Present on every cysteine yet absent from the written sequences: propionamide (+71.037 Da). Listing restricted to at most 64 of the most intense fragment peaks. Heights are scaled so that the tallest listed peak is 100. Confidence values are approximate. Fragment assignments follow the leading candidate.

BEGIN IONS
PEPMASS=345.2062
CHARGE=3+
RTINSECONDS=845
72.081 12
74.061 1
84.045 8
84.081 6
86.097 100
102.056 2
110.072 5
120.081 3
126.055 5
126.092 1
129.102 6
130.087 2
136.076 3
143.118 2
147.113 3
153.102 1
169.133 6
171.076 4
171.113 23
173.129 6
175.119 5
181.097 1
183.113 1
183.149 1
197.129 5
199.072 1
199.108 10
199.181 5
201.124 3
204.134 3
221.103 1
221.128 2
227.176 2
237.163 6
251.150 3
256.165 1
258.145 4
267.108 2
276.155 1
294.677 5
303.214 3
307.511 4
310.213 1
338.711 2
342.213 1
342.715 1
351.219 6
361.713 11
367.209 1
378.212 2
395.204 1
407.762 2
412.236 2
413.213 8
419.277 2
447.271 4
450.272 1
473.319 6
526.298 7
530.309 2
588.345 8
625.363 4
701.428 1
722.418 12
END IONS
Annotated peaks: 72.081 = imm. V | 74.061 = y1++ | 84.081 = imm. K-NH3 | 86.097 = imm. L/I | 110.072 = imm. H | 129.102 = y1-H2O | 130.087 = y1-NH3 | 147.113 = y1 | 169.133 = internal-PV-CO | 171.113 = internal-PT-CO | 181.097 = internal-PT-H2O | 183.149 = a2 | 197.129 = internal-PV | 199.108 = internal-PT | 251.150 = internal-IH | 258.145 = y2-H2O | 267.108 = internal-HT(fo) | 276.155 = y2 | 307.511 = y8+++ | 310.213 = internal-PVI | 361.713 = y6++ | 395.204 = y3-H2O | 412.236 = y7++ | 413.213 = y3 | 447.271 = internal-PVIH | 526.298 = y4 | 625.363 = y5 | 722.418 = y6
Ranking:
- IPTPVIHT(fo)K (confidence 0.90)
Mods: formylation on T8
Theoretical neutral mass: 1032.5968 Da
Matched intensity: 69%
Cleavages seen: 8 of 8
Observed mass: 1032.597 Da

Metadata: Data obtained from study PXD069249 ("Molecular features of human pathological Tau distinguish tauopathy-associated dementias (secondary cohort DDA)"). The material is from Homo sapiens. Pathological Tau was isolated from post-mortem brain tissue of people with different tauopathies to find disease-specific molecular features. This subset compares progressive supranuclear palsy, corticobasal degeneration and Pick's disease in one brain region (Brodmann area 39). Conditions of this sample: material: brain tissue, Brodmann area 39; extract: sarkosyl-insoluble fraction; clinical group: progressive supranuclear palsy. Protein digestion was performed with trypsin. Acquisition: HCD on Q Exactive HF.